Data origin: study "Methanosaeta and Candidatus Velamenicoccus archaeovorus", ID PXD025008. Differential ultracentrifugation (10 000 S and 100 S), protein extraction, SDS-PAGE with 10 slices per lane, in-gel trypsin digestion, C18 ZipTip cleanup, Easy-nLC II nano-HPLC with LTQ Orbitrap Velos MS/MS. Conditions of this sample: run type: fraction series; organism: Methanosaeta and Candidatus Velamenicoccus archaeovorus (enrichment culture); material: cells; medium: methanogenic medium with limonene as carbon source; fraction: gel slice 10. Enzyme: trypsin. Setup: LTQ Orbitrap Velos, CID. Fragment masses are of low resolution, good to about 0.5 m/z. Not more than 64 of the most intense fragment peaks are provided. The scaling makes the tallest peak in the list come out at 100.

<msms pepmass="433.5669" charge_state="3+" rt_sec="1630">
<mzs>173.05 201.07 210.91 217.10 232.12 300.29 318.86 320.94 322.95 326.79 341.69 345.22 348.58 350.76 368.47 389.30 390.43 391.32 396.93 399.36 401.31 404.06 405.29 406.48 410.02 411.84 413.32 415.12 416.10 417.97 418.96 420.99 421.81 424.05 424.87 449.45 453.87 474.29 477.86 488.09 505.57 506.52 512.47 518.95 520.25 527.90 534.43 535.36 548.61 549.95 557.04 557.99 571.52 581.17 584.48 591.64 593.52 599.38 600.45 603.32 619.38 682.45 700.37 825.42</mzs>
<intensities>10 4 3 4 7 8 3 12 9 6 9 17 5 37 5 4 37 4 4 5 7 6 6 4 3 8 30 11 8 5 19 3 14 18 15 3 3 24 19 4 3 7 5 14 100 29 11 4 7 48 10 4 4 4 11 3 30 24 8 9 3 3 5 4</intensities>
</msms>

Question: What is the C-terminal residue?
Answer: R (arginine).

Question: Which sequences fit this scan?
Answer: IMRPTPEEIGR
Assignment confidence: almost certain, 99%

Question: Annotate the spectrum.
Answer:
232.12: y2+ +GR
345.22: y3+ +I
173.05: y3++
474.29: y4+ +E
603.32: y5+ +E
700.37: y6+ +P
350.76: y6++
527.90: y9++ +RPT
593.52: y10++ +M
599.38: b5+
300.29: b5++
825.42: b7+ +PE
413.32: b7++
477.86: b8++ +E
534.43: b9++ +I
518.95: y9-H2O++
584.48: y10-H2O++
217.10: a2+
600.45: b5+ 13C

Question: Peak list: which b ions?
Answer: b5, b7, b8 and b9.

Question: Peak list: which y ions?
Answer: y2, y3, y4, y5, y6, y9 and y10.

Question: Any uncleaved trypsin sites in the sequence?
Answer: There are none.